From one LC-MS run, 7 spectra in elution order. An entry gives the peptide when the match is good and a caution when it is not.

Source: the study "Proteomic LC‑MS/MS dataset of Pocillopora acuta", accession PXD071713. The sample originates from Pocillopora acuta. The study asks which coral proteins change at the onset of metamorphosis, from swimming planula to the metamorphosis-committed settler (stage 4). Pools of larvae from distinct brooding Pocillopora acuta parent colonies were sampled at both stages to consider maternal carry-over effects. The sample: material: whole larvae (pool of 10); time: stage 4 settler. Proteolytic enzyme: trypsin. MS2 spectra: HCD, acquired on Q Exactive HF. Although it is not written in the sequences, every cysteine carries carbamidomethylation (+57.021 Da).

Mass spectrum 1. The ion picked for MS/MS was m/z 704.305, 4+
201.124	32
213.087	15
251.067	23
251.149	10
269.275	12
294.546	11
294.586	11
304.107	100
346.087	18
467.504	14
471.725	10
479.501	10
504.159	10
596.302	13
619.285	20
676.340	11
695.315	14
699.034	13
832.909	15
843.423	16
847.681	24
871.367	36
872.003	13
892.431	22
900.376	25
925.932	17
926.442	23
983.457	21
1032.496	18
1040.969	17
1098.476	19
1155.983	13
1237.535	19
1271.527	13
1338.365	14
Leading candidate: ISADDDDDDGEKEGLSEEEM[+15.9949]AELRK with an M+2 precursor
Confidence in the match: 90%
Modified residues: oxidation on M20 | Cleavages seen: 10 of 24 | Order not shown by the fragments: G10-E11, K12-L15, S16-K25
Explained peaks: y10^2+ 619.285, y14^2+ 832.909, y16^2+ 925.932, y17^2+ 983.457, y18^2+ 1040.969, y19^2+ 1098.476, y20^2+ 1155.983, y22^3+ 847.681, y23^3+ 871.367, y24^3+ 900.376, b2 201.124, int. DDD 346.087, y16^2+ isotope 926.442

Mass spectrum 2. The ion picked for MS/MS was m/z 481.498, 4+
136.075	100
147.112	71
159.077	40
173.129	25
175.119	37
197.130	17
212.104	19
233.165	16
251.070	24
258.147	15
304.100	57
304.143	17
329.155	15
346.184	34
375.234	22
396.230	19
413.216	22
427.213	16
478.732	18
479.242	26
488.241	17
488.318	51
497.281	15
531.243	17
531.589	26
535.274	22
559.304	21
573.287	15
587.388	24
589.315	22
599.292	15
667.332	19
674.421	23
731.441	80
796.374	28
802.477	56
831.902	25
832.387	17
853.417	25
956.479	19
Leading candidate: RKYEEFITEHEEAIK with an M+1 precursor
Confidence in the match: 99%
Modified residues: none | Cleavages seen: 7 of 14 | Order not shown by the fragments: R1-F6, T8-H10
Explained peaks: y1 147.112, y5 589.315, y8 956.479, y8^2+ 478.732, y9^2+ 535.274, b6 853.417, b6^2+ 427.213, b10^2+ 667.332, b11^3+ 488.241, b12^2+ 796.374, b12^3+ 531.243, b13^2+ 831.902, b4-18 559.304, Imm-Y 136.075

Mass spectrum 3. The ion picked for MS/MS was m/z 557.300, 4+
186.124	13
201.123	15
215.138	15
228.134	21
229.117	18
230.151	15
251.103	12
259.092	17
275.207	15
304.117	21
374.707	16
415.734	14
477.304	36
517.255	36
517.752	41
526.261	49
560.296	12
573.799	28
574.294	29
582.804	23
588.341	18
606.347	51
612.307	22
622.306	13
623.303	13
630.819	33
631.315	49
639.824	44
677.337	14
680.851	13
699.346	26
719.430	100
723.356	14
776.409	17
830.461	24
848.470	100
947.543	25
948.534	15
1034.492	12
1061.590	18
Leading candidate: QKHTQAVEELNVELETTKK with an M+1 precursor
Confidence in the match: 90%
Modified residues: none | Cleavages seen: 8 of 18 | Order not shown by the fragments: Q1-E9
Explained peaks: y2 275.207, y4 477.304, y5 606.347, y6 719.430, y7 848.470, y8 947.543, y9 1061.590, b9^2+ 526.261, b10^2+ 582.804, b11^2+ 639.824, y4-18^2+ 230.151, y5-18 588.341, y7-18 830.461, y7-18^2+ 415.734, b6-17 677.337, b7-17 776.409, b9-17 1034.492, b9-18^2+ 517.255, b9-17^2+ 517.752, b10-18^2+ 573.799, b10-17^2+ 574.294, b11-18^2+ 630.819, b11-17^2+ 631.315, b12-17^2+ 680.851, int. VE-28 201.123, int. LN 228.134, int. VE 229.117, int. EE 259.092

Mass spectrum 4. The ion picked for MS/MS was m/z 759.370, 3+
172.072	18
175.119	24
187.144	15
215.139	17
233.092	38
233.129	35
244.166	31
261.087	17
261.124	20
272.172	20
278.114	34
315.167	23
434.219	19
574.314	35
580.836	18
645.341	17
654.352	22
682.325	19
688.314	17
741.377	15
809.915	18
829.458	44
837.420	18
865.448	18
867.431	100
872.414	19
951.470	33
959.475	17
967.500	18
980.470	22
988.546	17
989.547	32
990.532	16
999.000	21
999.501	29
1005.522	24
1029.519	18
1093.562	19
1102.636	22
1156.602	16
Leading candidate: YNPYTQSVEVLDSKDQIM[+15.9949]K with an M+2 precursor
Confidence in the match: 60%
Explained peaks: y7 865.448, y8 980.470, y9 1093.562, y17^2+ 999.000, b2 278.114, y14-17^2+ 809.915, b2-17 261.087, y17^2+ isotope 999.501

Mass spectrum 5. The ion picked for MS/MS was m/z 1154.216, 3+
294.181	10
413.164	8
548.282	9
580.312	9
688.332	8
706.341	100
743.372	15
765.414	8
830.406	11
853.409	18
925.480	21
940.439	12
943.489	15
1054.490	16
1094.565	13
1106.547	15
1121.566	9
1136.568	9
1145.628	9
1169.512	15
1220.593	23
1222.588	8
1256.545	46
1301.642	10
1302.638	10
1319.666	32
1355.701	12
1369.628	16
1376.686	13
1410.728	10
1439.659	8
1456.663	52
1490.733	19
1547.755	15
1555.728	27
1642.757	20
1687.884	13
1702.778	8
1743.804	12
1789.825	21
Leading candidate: ELTVHYSIYNVGNGPATSVSLSDNSFPADEFK with an M+2 precursor
Confidence in the match: 95%
Modified residues: none | Cleavages seen: 22 of 31 | Order not shown by the fragments: E1-H5, P15-A16, P27-E30, F31-K32
Explained peaks: y2 294.181, y6 706.341, y7 853.409, y8 940.439, y9 1054.490, y10 1169.512, y11 1256.545, y12 1369.628, y13 1456.663, y14 1555.728, y15 1642.757, y16 1743.804, b5 580.312, b6 743.372, b7 830.406, b8 943.489, b9 1106.547, b10 1220.593, b11 1319.666, b12 1376.686, b13 1490.733, b14 1547.755, y6-18 688.332, b8-18 925.480, b11-18 1301.642, b11-17 1302.638, b22-18^2+ 1136.568, int. PADE 413.164

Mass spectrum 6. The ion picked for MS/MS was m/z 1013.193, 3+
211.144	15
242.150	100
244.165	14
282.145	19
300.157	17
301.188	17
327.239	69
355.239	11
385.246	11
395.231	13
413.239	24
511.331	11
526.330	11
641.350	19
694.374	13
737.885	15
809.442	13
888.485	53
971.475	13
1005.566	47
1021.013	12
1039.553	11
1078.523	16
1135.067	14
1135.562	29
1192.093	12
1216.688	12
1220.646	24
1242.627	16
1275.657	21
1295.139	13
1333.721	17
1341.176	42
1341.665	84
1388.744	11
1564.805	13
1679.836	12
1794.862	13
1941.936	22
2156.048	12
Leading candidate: LAGIPTTIIDVFDDCALSQPVKEELYK with an M+2 precursor
Confidence in the match: 99%
Modified residues: only the fixed ones | Cleavages seen: 14 of 26 | Order not shown by the fragments: L1-G3, P5-I8, C15-A16, S18-Q19, P20-V21, K22-E23, E24-K27
Explained peaks: y6 809.442, y8 1005.566, y10 1220.646, y11 1333.721, y13 1564.805, y14 1679.836, y15 1794.862, y16 1941.936, y16^2+ 971.475, y17^2+ 1021.013, y18 2156.048, y18^2+ 1078.523, y19^2+ 1135.067, y23^2+ 1341.176, b3 242.150, b4 355.239, b23^2+ 1242.627, y12-17^2+ 694.374, a4 327.239, int. IP 211.144, int. PTT-18 282.145, int. PTT 300.157, int. IPTT 413.239, int. PTTIID 641.350, y19^2+ isotope 1135.562

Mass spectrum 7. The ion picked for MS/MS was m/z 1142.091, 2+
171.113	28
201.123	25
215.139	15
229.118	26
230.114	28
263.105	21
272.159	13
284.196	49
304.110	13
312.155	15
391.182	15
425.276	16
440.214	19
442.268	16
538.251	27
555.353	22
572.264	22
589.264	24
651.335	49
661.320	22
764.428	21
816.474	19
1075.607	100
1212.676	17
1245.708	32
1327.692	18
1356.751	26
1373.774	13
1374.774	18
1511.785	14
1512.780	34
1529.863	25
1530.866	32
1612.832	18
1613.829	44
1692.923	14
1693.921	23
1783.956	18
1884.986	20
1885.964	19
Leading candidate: DLTQMYGVQGIPTLILFDEK with an M+2 precursor
Confidence in the match: 99%
Modified residues: none | Cleavages seen: 10 of 19 | Order not shown by the fragments: D1-L2, T3-M5, G7-V8, G10-I11, P12-L14, D18-K20
Explained peaks: y3 391.182, y4 538.251, y5 651.335, y6 764.428, y9 1075.607, y11 1245.708, y12 1373.774, y14 1529.863, y15 1692.923, b2 229.118, b5 589.264, y12-17 1356.751, b3-18 312.155, b4-18 440.214, b15-18 1612.832, b15-17 1613.829, a2 201.123, int. GI 171.113, int. LT 215.139, int. TQ 230.114, int. FD 263.105, int. IPTL 425.276, y12 isotope 1374.774, y14 isotope 1530.866, y15 isotope 1693.921